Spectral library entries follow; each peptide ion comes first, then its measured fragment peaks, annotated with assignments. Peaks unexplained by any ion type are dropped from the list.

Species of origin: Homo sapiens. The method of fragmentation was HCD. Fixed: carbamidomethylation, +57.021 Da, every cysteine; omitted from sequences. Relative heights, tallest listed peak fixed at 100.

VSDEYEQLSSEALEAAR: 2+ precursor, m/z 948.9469
101.0716 6 imm Q
102.0558 20 imm E
136.0762 20 imm Y
169.0979 7 b2-H2O
175.1197 29 y1
187.1089 8 b2
199.0725 20 int SE-H2O
203.0668 10 int SD
217.0827 21 int SE
242.1508 10 int QL
245.0778 19 int DE
246.1565 10 y2
258.1098 7 int EQ
265.1188 8 int EY-CO
284.1247 14 b3-H2O
293.1137 21 int EY
302.1373 17 b3
317.1935 19 y3
332.1100 29 int SDE
408.1419 10 int DEY
413.1658 6 b4-H2O
421.1721 10 int YEQ
431.1783 19 b4
446.2379 16 y4
495.1739 14 int SDEY
559.3250 13 y5
630.3599 21 y6
723.2877 6 b6
759.4031 12 y7
846.4315 34 y8
933.4676 100 y9
1046.5529 59 y10
1156.6000 6 y11-H2O
1157.5815 14 y11-NH3
1174.6140 38 y11
1286.6326 8 y12-NH3
1303.6512 33 y12
1466.7134 14 y13
Posterior probability: 99%